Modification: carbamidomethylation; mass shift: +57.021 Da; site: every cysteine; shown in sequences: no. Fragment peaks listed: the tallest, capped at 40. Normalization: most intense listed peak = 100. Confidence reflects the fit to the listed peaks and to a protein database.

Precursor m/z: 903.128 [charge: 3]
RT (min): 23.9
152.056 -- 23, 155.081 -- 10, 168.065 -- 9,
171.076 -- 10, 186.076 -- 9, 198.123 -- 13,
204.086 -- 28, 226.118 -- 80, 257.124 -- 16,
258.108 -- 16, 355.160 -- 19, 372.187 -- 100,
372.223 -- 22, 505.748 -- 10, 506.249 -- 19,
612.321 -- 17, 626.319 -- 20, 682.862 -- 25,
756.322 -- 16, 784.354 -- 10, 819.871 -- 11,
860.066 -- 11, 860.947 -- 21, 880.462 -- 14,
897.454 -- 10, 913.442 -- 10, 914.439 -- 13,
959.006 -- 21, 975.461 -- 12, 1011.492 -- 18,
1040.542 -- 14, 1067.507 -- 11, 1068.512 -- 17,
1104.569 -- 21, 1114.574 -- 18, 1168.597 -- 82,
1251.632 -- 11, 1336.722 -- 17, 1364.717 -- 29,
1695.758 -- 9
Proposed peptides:
1. RPLEQQQPHHIPTSAPVYQQPQQ (90%)
Modifications: none; Formula: C119H183N37O36; Calculated mass: 2706.3626 Da; Explained intensity: 65%; Cleavages seen: 9 of 22; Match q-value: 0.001; Precursor neutral mass: 2706.362 Da
Ions assigned:
152.056 -- 23 <?>, 155.081 -- 10 <?>, 168.065 -- 9 <?>,
171.076 -- 10 <?>, 186.076 -- 9 <?>, 198.123 -- 13 <internal-QP-CO>,
204.086 -- 28 <?>, 226.118 -- 80 <internal-QP>, 257.124 -- 16 <y2-H2O>,
258.108 -- 16 <y2-NH3>, 355.160 -- 19 <y3-NH3>, 372.187 -- 100 <y3>,
372.223 -- 22 <?>, 505.748 -- 10 <?>, 506.249 -- 19 <?>,
612.321 -- 17 <?>, 626.319 -- 20 <b10++>, 682.862 -- 25 <b11++>,
756.322 -- 16 <?>, 784.354 -- 10 <?>, 819.871 -- 11 <?>,
860.066 -- 11 <?>, 860.947 -- 21 <b15++>, 880.462 -- 14 <b7>,
897.454 -- 10 <p-NH3+++>, 913.442 -- 10 <?>, 914.439 -- 13 <?>,
959.006 -- 21 <b17++>, 975.461 -- 12 <?>, 1011.492 -- 18 <?>,
1040.542 -- 14 <b18++>, 1067.507 -- 11 <?>, 1068.512 -- 17 <?>,
1104.569 -- 21 <b19++>, 1114.574 -- 18 <b9>, 1168.597 -- 82 <b20++>,
1251.632 -- 11 <b10>, 1336.722 -- 17 <a11>, 1364.717 -- 29 <b11>,
1695.758 -- 9 <?>

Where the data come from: Enzyme used for proteolysis: trypsin. Fragmentation used: HCD.